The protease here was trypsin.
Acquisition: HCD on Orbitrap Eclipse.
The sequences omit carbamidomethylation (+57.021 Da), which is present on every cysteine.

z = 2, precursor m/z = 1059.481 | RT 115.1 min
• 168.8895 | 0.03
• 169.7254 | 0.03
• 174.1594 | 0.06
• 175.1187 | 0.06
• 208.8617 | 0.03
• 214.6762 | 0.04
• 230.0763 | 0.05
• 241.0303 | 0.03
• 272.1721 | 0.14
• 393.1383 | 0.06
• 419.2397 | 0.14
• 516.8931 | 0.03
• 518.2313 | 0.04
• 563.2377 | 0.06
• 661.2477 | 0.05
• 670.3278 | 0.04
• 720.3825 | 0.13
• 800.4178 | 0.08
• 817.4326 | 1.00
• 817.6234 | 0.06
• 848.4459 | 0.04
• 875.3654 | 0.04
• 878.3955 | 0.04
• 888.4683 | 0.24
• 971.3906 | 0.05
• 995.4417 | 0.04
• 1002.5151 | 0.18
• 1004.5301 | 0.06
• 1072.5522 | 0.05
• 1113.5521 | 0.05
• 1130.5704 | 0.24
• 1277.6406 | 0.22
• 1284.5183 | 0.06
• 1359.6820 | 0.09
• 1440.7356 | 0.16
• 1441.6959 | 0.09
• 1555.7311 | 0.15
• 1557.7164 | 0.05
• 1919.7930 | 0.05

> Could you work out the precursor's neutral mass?
First m/z − 1.00728, then × 2: 2116.947 Da.

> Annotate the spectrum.
175.1187 -> y(1) +R | 272.1721 -> y(2) +P | 419.2397 -> y(3) +F | 720.3825 -> y(6) +PGF | 817.4326 -> y(7) +P | 888.4683 -> y(8) +A | 1002.5151 -> y(9) +N | 1130.5704 -> y(10) +Q | 1277.6406 -> y(11) +F | 1555.7311 -> y(13) +DY | 1113.5521 -> y(10)-NH3 | 661.2477 -> b(6)-NH3 | 1284.5183 -> b(11)-NH3 | 230.0763 -> internal DN | 393.1383 -> internal DNY

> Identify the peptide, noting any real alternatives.
GLDNYDYFQNAPPGFFPR (99%)

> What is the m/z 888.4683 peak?
Identity of m/z 888.4683: y(8) - the last 8 residues (APPGFFPR), charge 1+.

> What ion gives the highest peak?
m/z 817.4326: y(7), the last 7 residues (PPGFFPR), charge 1+.

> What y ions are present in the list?
y1, y2, y3, y6, y7, y8, y9, y10, y11 and y13.

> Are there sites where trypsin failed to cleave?
Missed cleavages: none.